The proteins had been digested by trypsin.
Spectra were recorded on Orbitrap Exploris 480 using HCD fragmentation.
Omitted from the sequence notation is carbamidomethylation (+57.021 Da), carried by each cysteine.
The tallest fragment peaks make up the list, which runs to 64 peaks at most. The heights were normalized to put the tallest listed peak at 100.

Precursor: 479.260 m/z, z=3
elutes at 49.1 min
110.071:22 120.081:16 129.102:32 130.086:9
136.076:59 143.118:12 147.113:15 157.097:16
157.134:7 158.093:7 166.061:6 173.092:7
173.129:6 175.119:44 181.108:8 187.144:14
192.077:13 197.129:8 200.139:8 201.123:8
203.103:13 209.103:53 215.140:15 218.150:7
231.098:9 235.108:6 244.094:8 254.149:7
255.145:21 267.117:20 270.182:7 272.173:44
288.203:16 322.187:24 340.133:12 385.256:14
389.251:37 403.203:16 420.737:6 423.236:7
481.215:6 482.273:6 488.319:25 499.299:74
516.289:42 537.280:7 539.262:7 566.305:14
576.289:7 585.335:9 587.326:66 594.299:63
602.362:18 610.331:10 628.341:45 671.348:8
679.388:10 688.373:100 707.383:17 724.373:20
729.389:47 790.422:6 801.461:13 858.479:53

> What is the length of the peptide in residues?
Its length is 14 residues.

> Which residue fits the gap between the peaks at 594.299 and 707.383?
A difference of 113.084 is observed; it matches leucine or isoleucine (L/I), residue mass 113.084.

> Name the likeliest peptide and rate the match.
AHITGGGLTENIPR
Estimated probability: 99%

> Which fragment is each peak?
175.119 -> y1 +R | 272.173 -> y2 +P | 385.256 -> y3 +I | 499.299 -> y4 +N | 628.341 -> y5 +E | 729.389 -> y6 +T | 209.103 -> b2 +AH | 322.187 -> b3 +I | 423.236 -> b4 +T | 537.280 -> b6 +GG | 594.299 -> b7 +G | 707.383 -> b8 +L | 158.093 -> y1-NH3 | 255.145 -> y2-NH3 | 482.273 -> y4-NH3 | 610.331 -> y5-H2O | 576.289 -> b7-H2O | 790.422 -> b9-H2O | 181.108 -> a2 | 566.305 -> a7 | 679.388 -> a8 | 110.071 -> imm H